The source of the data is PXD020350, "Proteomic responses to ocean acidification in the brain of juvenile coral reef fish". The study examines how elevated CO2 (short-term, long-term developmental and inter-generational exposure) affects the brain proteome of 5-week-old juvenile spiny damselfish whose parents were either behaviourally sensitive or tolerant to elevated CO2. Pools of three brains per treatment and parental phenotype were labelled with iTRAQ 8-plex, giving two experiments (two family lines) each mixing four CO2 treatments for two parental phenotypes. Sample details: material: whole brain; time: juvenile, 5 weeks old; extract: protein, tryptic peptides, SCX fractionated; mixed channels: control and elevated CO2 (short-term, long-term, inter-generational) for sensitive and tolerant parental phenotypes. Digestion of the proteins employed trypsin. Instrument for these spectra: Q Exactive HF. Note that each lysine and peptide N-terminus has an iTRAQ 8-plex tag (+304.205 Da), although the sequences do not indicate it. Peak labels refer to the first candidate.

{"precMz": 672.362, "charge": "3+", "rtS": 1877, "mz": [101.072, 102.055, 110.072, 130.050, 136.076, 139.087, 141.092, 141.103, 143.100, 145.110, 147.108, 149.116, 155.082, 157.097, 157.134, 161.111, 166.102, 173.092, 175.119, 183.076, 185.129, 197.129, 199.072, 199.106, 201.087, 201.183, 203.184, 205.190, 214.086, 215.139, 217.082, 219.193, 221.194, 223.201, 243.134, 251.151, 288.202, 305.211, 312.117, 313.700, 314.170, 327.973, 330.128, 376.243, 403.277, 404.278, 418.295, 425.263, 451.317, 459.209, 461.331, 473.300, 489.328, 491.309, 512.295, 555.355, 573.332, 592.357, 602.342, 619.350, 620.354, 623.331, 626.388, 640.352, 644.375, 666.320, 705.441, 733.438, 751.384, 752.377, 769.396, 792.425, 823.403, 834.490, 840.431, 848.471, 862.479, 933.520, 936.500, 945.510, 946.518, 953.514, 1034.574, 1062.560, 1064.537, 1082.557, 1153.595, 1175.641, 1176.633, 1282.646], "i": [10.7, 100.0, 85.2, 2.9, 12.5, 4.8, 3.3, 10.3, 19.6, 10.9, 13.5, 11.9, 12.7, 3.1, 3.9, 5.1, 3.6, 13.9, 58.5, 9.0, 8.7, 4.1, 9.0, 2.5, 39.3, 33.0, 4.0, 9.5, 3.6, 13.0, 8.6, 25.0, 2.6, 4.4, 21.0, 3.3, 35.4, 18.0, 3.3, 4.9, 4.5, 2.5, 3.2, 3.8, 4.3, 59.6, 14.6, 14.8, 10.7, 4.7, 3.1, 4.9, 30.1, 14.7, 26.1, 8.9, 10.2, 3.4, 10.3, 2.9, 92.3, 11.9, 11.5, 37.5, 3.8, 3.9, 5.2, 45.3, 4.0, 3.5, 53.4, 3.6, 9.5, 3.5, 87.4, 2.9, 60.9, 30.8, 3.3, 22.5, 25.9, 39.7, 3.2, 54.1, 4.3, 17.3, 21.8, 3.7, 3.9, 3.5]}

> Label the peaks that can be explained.
175.12 (y1); 288.20 (y2); 425.26 (y3); 512.30 (y4); 640.35 (y5); 769.40 (y6); 840.43 (y7); 953.51 (y8); 1082.56 (y9); 1153.60 (y10); 1282.65 (y11); 404.28 (b1); 491.31 (b2); 620.35 (b3); 733.44 (b4); 862.48 (b5); 933.52 (b6); 1062.56 (b7); 1175.64 (b8); 623.33 (y5-NH3); 751.38 (y6-H2O); 752.38 (y6-NH3); 823.40 (y7-NH3); 1064.54 (y9-H2O); 473.30 (b2-H2O); 602.34 (b3-H2O); 592.36 (a3); 705.44 (a4); 834.49 (a5); 157.13 (internal LA-CO); 173.09 (internal EA-CO); 183.08 (internal EA-H2O); 185.13 (internal LA); 199.07 (internal SE-H2O); 201.09 (internal EA); 215.14 (internal EL-CO); 217.08 (internal SE); 243.13 (internal EL); 251.15 (internal HL); 312.12 (internal EAE-H2O); 314.17 (internal LEA); 330.13 (internal EAE); 459.21 (internal SELE); 101.07 (imm. Q); 102.06 (imm. E); 110.07 (imm. H); 305.21 (intact tag)

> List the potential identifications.
VSELEAELAEQSHLR, firm

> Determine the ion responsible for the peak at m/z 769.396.
The peak at m/z 769.396 is y6: the last 6 residues (EQSHLR), charge 1+.

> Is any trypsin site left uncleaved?
No missed sites.

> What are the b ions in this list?
b1, b2, b3, b4, b5, b6, b7 and b8.